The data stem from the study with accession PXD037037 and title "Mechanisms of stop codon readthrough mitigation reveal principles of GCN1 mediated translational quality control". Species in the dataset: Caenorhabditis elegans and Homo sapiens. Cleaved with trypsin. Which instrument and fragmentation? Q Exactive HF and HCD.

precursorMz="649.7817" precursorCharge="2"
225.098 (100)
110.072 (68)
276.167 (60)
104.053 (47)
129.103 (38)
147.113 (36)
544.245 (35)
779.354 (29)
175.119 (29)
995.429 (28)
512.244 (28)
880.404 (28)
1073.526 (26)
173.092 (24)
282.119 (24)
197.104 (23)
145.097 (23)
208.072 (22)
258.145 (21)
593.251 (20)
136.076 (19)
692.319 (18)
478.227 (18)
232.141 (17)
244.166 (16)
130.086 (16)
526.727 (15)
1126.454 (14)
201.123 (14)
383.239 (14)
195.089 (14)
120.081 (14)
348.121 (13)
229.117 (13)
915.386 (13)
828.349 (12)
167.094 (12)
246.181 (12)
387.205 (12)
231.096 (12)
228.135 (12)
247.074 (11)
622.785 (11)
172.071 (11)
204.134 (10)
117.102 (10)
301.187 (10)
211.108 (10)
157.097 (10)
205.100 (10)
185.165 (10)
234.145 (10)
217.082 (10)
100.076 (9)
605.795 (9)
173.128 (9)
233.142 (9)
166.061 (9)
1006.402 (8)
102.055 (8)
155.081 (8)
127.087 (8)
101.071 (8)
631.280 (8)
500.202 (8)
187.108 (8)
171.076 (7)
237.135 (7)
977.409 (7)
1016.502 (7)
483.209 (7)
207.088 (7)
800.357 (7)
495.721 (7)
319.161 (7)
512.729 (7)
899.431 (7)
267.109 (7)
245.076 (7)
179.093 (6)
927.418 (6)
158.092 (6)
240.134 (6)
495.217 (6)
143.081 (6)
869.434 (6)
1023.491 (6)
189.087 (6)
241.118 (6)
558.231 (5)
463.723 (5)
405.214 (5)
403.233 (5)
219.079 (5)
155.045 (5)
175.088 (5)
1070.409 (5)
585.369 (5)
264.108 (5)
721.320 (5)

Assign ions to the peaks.
104.053  immonium M
145.097  a2
155.081  b2-18
158.092  y1-17
173.092  b2
175.119  y1
276.167  y2
348.121  int(TMD)
478.227  y4
593.251  y5
692.319  y6
779.354  y7
880.404  y8
977.409  y9-18
995.429  y9

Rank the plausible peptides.
ATMDTSVDSDTR
Estimated confidence: 99%
Looks chimeric with: SHGFEVEEHVK (2+, m/z 649.31): y1 147.113, b2 225.098, y2 246.181, b3 282.119, y3 383.239, b5 558.231, y7 869.434, b8 915.386, y8 1016.502, y9 1073.526